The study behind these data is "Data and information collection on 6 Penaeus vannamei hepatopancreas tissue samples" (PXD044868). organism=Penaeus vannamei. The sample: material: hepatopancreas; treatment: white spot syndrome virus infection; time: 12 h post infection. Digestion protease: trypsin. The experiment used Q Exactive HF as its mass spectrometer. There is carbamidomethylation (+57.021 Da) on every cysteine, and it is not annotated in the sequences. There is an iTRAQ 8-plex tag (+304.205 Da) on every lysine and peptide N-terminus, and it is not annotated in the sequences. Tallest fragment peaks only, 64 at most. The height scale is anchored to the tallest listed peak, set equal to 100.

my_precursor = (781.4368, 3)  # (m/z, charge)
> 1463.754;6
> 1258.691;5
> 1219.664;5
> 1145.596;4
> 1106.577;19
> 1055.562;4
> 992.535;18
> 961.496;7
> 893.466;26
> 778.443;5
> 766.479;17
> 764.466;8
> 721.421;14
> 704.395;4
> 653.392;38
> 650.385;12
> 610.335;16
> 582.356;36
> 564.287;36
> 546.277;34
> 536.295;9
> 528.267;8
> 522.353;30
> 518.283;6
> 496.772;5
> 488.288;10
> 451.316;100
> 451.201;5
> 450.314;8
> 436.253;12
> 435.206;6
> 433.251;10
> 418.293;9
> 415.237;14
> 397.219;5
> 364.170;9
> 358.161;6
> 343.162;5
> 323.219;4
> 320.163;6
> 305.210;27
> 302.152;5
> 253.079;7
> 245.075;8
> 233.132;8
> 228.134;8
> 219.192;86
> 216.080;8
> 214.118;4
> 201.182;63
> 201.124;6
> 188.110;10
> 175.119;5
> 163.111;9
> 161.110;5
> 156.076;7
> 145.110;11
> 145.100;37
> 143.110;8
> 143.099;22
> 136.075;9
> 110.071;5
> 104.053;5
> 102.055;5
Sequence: MTLAGDVNLDELIMAK
Chance of being right: 99%
Molecular formula: C88[13C]14H176N24[15N]2O31S2
Calculated monoisotopic mass: 2341.2847 Da
Precursor mass error: +1.7 ppm
Intensity explained: 37%
Backbone bonds with an ion: 13 of 15
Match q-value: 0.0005
Protein's organism: Penaeus vannamei
Precursor neutral mass: 2341.289 Da
Interpreted peaks: 451.316: y1, 522.353: y2, 653.392: y3, 766.479: y4, 436.253: b1, 650.385: b3, 721.421: b4, 778.443: b5, 893.466: b6, 992.535: b7, 1106.577: b8, 1219.664: b9, 1463.754: b11, 343.162: int(NLD), 358.161: int(LDE), 102.055: immonium E, 104.053: immonium M, 305.210: tag ion